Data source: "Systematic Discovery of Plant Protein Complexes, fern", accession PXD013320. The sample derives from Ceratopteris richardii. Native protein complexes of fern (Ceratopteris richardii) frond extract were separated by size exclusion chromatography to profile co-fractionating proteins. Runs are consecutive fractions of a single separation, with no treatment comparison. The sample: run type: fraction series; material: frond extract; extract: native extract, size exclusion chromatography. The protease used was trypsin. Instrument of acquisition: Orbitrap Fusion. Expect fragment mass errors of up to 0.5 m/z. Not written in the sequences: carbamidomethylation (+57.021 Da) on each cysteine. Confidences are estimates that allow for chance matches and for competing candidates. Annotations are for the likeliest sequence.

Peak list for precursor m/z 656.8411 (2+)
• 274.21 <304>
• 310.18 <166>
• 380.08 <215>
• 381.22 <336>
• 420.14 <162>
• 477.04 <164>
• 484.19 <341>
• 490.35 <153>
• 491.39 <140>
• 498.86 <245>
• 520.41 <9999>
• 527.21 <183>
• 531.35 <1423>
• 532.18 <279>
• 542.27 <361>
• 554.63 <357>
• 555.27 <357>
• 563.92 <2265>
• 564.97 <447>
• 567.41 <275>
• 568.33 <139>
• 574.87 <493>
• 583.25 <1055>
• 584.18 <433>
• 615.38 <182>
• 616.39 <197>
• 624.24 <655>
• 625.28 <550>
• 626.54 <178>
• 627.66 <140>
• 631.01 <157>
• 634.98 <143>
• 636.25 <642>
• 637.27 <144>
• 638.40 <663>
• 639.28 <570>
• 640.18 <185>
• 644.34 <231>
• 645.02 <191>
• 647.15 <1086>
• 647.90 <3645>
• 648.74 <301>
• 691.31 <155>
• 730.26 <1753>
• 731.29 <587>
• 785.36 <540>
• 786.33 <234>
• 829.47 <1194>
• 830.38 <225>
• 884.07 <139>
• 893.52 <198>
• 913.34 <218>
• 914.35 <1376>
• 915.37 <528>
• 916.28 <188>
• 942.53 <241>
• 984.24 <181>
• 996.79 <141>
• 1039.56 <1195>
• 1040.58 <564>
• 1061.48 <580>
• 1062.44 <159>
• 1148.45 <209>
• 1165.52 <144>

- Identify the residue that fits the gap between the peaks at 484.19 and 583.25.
  The peaks are 99.06 apart, matching valine (V) with residue mass 99.07.

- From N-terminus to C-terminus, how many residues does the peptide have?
  14 residues.

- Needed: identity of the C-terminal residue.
  Lysine, K.

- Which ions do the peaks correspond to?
  730.26,y(8)
829.47,y(9) +V
942.53,y(10) +I
1039.56,y(11) +P
520.41,y(11)^2
563.92,y(12)^2 +S
274.21,b(3) +DAS
484.19,b(5) +PI
583.25,b(6) +V
636.25,b(7)-H2O
1148.45,b(13)-H2O
555.27,a(6)
647.90,parent-H2O^2
584.18,b(6) M+1
637.27,b(7)-H2O M+1
731.29,y(8) M+1
830.38,y(9) M+1
1040.58,y(11) M+1

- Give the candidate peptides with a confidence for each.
  DASPIVAPAAASDK
Confidence in the match: very strong

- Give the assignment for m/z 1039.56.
  m/z 1039.56: y(11), the last 11 residues (PIVAPAAASDK), charge 1+.

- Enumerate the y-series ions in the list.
  y8, y9, y10, y11 and y12.

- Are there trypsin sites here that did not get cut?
  It has none.

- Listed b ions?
  b3, b5 and b6.